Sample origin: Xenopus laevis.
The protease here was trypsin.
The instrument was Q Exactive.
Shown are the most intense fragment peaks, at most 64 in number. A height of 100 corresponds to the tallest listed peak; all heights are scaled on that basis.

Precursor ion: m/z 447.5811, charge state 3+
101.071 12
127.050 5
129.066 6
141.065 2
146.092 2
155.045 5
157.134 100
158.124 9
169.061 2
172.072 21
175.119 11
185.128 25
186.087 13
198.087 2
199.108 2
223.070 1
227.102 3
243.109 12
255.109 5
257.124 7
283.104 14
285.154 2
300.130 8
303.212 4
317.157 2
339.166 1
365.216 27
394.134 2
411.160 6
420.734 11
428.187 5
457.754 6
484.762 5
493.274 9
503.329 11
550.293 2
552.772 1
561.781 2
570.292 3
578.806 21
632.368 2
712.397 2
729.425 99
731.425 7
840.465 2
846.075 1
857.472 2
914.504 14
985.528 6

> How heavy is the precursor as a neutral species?
Computed: 1339.721 Da. Method: (m/z − 1.00728) × 3.

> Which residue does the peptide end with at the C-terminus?
That is arginine (R).

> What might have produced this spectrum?
1. ALGNAGQPESIKR (0.99)

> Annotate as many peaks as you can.
175.119: y_1, 303.212: y_2, 503.329: y_4, 632.368: y_5, 729.425: y_6, 365.216: y_6 2+, 857.472: y_7, 914.504: y_8, 457.754: y_8 2+, 985.528: y_9, 493.274: y_9 2+, 550.293: y_10 2+, 578.806: y_11 2+, 185.128: b_2, 712.397: y_6-NH3, 840.465: y_7-NH3, 420.734: y_7-NH3 2+, 484.762: y_9-NH3 2+, 570.292: y_11-NH3 2+, 339.166: b_4-NH3, 157.134: a_2, 129.066: internal AG, 172.072: internal GN, 186.087: internal NA, 199.108: internal PE-CO, 227.102: internal PE, 243.109: internal GNA, 257.124: internal AGQ, 285.154: internal LGN, 300.130: internal GNAG, 101.071: imm. Q

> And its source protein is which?
Vitellogenin-A2 (P18709), residues 483 to 495; it is shared, with other genes numbering 1.

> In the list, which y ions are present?
y1, y2, y4, y5, y6, y7, y8, y9, y10 and y11.

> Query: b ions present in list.
b2.

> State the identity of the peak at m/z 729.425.
m/z 729.425 = y_6; the last 6 residues (PESIKR), charge 1+.